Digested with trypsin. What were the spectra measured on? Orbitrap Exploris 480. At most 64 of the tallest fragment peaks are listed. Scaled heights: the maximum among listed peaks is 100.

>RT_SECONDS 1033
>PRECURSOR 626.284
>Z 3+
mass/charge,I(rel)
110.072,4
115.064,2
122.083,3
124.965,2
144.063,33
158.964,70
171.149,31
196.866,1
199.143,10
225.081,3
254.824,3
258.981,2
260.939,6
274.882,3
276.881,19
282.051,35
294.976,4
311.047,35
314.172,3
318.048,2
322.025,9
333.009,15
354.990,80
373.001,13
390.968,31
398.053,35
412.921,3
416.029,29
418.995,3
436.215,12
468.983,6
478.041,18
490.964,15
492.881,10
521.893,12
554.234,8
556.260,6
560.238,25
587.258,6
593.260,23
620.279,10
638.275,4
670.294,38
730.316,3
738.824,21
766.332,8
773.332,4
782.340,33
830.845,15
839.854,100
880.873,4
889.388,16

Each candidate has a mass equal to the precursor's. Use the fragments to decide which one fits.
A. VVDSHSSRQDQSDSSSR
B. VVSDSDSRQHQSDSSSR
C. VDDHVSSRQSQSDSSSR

A fits best. Tally of matched b and y ions: 11 for A, 9 for B and 6 for C.

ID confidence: near certain
Assignments: 839.854 y15^2+ | 670.294 y12^2+ | 782.340 y14^2+ | 171.149 a2 | 560.238 y15^3+ | 593.260 y16^3+ | 738.824 y13^2+ | 889.388 y16^2+ | 830.845 y15-H2O^2+ | 521.893 y14^3+ | 436.215 y4 | 199.143 b2 | 766.332 y7 | 556.260 b10^2+ | 638.275 y6 | 773.332 y14-H2O^2+ | 880.873 y16-NH3^2+ | 110.072 Imm-H | 314.172 b3 | 730.316 y13-NH3^2+